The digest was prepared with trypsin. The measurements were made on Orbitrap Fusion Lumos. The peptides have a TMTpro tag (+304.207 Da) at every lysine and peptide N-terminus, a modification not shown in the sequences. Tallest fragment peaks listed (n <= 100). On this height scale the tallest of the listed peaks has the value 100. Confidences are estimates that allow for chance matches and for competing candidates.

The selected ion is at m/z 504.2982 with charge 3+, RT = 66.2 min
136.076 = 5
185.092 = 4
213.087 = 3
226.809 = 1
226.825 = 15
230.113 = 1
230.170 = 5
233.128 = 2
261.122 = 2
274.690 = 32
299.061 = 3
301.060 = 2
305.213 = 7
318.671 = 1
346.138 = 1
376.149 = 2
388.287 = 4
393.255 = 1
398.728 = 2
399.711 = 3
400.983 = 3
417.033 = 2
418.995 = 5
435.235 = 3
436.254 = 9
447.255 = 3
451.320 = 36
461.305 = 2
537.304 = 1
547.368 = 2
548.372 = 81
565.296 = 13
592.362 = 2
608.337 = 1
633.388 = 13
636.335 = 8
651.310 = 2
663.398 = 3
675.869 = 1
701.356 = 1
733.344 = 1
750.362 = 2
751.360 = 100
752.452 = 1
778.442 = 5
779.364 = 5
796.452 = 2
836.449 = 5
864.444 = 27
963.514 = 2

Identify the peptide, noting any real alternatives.
1. MEADLVPK | 0.99

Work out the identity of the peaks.
751.360 → b4
548.372 → y2
451.320 → y1
274.690 → y2²⁺
864.444 → b5
565.296 → b2
436.254 → b1
636.335 → b3
305.213 → whole tag
836.449 → a5
963.514 → b6
733.344 → b4-H2O
537.304 → a2
608.337 → a3

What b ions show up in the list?
b1, b2, b3, b4, b5 and b6.

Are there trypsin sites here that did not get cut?
Missed sites: 0.

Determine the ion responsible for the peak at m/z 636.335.
m/z 636.335, ion b3, the first 3 residues (MEA), charge 1+.

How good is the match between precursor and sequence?
We calculate m/z 504.2980, so the error is +0.4 ppm.